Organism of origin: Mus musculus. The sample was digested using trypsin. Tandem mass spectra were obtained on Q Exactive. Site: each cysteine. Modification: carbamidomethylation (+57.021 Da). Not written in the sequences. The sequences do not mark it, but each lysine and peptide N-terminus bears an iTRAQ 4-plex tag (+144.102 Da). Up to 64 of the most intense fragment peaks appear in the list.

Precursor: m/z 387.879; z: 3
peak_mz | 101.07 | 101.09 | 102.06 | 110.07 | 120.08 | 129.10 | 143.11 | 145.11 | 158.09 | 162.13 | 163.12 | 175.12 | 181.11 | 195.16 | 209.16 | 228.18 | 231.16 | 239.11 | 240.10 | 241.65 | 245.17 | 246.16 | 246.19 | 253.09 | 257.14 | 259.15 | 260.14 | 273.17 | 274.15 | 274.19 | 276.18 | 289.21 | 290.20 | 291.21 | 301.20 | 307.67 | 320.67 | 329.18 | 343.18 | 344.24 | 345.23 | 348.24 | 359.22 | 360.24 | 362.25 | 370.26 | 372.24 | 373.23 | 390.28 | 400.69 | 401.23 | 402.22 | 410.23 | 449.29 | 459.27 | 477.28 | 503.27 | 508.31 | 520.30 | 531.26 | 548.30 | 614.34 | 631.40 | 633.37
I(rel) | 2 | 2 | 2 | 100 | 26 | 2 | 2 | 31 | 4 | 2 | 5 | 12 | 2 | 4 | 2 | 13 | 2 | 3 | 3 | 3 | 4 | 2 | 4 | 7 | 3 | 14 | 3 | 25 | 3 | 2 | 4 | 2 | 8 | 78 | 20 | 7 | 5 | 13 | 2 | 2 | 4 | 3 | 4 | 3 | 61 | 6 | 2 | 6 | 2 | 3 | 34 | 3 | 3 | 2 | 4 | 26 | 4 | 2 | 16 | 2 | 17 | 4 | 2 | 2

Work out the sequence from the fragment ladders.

For precursor m/z 387.879 and charge 3+: neutral mass 1160.615 Da.

y ladder as read from the C-terminus, with water plus a proton (19.018) as the base:
y1 291.21: +272.19 = K(+144.10)
y2 362.25: +71.04 = A
y3 477.28: +115.03 = D
y4 614.34: +137.06 = H
From the end of the y ladder to the whole peptide (MH+): 547.28 = an open gap

b ladder, starting at 1.007 for a proton, read from the N-terminus:
b1 273.17: +272.16 = Q with the terminal +144.10
b2 401.23: +128.06 = Q
b3 548.30: +147.07 = F

The spectrum matches QQFHDAK, whose calculated mass is 1160.618 Da.

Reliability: 99%
Peak annotations: 291.21 is y1; 362.25 is y2; 477.28 is y3; 614.34 is y4; 307.67 is y4++; 273.17 is b1; 401.23 is b2; 548.30 is b3; 343.18 is b4++; 400.69 is b5++; 274.19 is y1-NH3; 344.24 is y2-H2O; 345.23 is y2-NH3; 459.27 is y3-H2O; 531.26 is b3-NH3; 245.17 is a1; 373.23 is a2; 520.30 is a3; 253.09 is int. HD; 101.07 is immonium Q; 110.07 is immonium H; 120.08 is immonium F; 145.11 is tag ion